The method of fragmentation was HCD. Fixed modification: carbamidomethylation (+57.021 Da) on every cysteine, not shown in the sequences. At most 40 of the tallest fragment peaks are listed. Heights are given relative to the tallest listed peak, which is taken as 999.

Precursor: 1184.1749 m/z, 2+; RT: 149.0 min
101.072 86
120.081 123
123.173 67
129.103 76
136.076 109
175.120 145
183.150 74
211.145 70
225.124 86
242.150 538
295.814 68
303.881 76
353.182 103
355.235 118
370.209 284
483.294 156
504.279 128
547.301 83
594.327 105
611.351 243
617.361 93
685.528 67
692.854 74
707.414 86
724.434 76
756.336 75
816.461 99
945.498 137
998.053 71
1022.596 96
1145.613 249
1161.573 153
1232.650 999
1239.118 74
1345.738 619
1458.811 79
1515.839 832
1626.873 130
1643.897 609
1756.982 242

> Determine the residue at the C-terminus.
Arginine [R].

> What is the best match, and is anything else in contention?
LQLQQIQGLISSIEAQLSELR - 90%

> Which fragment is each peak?
101.072 imm Q
175.120 y_1+
225.124 b_2-NH3+
242.150 b_2+
355.235 b_3+
370.209 int. QLQ
483.294 b_4+
504.279 y_4+
594.327 b_5-NH3+
611.351 b_5+
617.361 y_5+
707.414 b_6-NH3+
724.434 b_6+
816.461 y_7+
945.498 y_8+
998.053 y_18-H2O++
1022.596 b_9+
1145.613 y_10+
1232.650 y_11+
1345.738 y_12+
1458.811 y_13+
1515.839 y_14+
1626.873 y_15-NH3+
1643.897 y_15+
1756.982 y_16+

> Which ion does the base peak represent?
m/z 1232.650: y_11+, the last 11 residues (SSIEAQLSELR), charge 1+.

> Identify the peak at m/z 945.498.
m/z 945.498 = y_8+; the last 8 residues (EAQLSELR), charge 1+.

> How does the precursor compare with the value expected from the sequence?
Calculation gives m/z 1184.1657, hence an error of +7.7 ppm.

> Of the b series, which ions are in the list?
b2, b3, b4, b5, b6 and b9.